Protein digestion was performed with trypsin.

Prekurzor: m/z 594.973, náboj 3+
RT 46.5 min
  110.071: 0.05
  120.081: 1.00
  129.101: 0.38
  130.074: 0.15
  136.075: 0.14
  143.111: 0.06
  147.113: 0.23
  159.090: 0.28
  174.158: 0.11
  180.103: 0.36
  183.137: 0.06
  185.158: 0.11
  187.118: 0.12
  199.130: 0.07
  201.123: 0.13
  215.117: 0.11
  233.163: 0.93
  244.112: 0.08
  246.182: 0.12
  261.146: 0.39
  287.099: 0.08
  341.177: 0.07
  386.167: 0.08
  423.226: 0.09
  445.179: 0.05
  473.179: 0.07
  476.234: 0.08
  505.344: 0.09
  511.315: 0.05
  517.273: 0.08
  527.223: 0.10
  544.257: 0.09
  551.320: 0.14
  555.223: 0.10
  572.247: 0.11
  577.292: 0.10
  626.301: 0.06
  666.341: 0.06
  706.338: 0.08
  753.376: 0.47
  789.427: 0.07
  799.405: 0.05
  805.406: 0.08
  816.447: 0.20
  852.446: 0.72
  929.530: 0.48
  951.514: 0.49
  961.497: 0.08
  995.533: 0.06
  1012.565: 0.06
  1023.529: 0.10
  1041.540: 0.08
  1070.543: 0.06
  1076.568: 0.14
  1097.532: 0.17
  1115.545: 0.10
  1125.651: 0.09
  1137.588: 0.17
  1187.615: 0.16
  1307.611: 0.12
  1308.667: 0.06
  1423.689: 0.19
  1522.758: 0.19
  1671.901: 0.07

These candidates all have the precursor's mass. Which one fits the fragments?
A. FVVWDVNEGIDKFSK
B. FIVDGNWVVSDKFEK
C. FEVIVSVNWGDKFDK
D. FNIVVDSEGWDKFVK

B: FIVDGNWVVSDKFEK. Compare the matched b and y ions: 1 for A, 11 for B, 1 for C and 2 for D.

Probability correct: 0.99
Ion assignments:
120.081,immonium F
129.101,y1-H2O
147.113,y1
159.090,immonium W
233.163,a2
287.099,internal-DGN
386.167,internal-VDGN
423.226,y3
473.179,internal-DGNW
551.320,y4
666.341,y5
753.376,y6
852.446,y7
951.514,y8
1137.588,y9
1308.667,y11
1423.689,y12
1522.758,y13